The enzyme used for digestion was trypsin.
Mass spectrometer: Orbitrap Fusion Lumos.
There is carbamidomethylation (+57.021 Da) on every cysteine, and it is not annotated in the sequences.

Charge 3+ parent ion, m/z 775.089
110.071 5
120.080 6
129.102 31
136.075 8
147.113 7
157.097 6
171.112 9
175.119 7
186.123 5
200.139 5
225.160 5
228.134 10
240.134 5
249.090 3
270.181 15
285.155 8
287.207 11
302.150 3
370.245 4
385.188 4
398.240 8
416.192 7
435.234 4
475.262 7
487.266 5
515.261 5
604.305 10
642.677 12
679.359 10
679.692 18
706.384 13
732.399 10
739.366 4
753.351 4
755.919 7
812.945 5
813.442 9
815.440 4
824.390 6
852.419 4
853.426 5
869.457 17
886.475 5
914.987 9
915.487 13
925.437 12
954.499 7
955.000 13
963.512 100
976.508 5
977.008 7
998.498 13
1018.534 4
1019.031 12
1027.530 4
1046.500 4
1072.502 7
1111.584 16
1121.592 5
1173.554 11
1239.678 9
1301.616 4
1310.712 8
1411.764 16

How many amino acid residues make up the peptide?
Length: 22 residues.

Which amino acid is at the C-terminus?
R, arginine.

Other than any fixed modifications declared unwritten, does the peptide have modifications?
No modifications to list.

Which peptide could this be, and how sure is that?
1. LGVQPGFNVTAKLEHKETAAGR - almost certain

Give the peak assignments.
imm. H	110.071
imm. F	120.080
int GV-CO	129.102
int GV	157.097
b2	171.112
y1	175.119
int AK	200.139
int VQ	228.134
b3	270.181
int GVQ	285.155
int PGF	302.150
a4	370.245
b4	398.240
int PGFN	416.192
y8++	435.234
y5	475.262
int PGFNV	515.261
y6	604.305
y13++	706.384
y7	732.399
y14++	755.919
y15++	812.945
y15++ M+1	813.442
y8	869.457
y16++	886.475
y17++	914.987
y17++ M+1	915.487
y18-H2O++	954.499
y18-NH3++	955.000
y18++	963.512
y9	998.498
y19-H2O++	1018.534
y19-NH3++	1019.031
y10	1111.584
y11	1239.678
y12	1310.712
y13	1411.764

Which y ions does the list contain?
y1, y5, y6, y7, y8, y9, y10, y11, y12, y13, y14, y15, y16, y17 and y18.

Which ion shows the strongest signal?
At m/z 963.512: y18++, corresponding to the last 18 residues (PGFNVTAKLEHKETAAGR), charge 2+.

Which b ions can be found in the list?
b2, b3 and b4.